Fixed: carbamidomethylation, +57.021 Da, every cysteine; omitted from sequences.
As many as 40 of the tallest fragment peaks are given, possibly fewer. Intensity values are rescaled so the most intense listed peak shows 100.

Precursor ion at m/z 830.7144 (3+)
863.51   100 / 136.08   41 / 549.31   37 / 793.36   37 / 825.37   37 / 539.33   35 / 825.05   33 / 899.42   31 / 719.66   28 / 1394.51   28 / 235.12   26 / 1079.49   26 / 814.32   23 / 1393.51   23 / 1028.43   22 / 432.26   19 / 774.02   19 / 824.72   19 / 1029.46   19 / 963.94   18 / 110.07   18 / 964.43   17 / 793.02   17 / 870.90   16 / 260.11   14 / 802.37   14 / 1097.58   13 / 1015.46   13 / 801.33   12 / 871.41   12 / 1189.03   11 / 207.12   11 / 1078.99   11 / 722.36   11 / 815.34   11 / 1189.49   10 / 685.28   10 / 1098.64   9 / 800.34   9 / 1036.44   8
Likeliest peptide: LGYTEEGHCCGEPHPNLPGPLR (90%)
PTMs: only the fixed ones; Precursor error: -0.1 ppm; Bonds covered: 11 of 21; Residues the ladder does not order: T4-E5, C10-E12, P13-H14, P15-L17, P18-R22
Assignments:
| m/z | ion |
|---|---|
| 539.33 | y5 |
| 863.51 | y8 |
| 432.26 | y8++ |
| 549.31 | y10++ |
| 722.36 | y13++ |
| 802.37 | y14++ |
| 870.90 | y15++ |
| 899.42 | y16++ |
| 963.94 | y17++ |
| 1078.99 | y19++ |
| 719.66 | y19+++ |
| 774.02 | y20+++ |
| 1189.03 | y21++ |
| 793.02 | y21+++ |
| 1393.51 | b12 |
| 814.32 | b14++ |
| 824.72 | parent-H2O+++ |
| 825.05 | parent-NH3+++ |
| 207.12 | int. PH-CO |
| 235.12 | int. PH |
| 110.07 | H immonium |
| 136.08 | Y immonium |
| 793.36 | y21+++ isotope |
| 1079.49 | y19++ isotope |
| 1394.51 | b12 isotope |

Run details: The biological source of the sample is Scophthalmus maximus. Experimental condition: material: liver lipid droplets; time: 48 hours post-injection; treatment: PBS injection (control). Digest: trypsin. Precursors were fragmented using HCD; instrument: Q Exactive HF.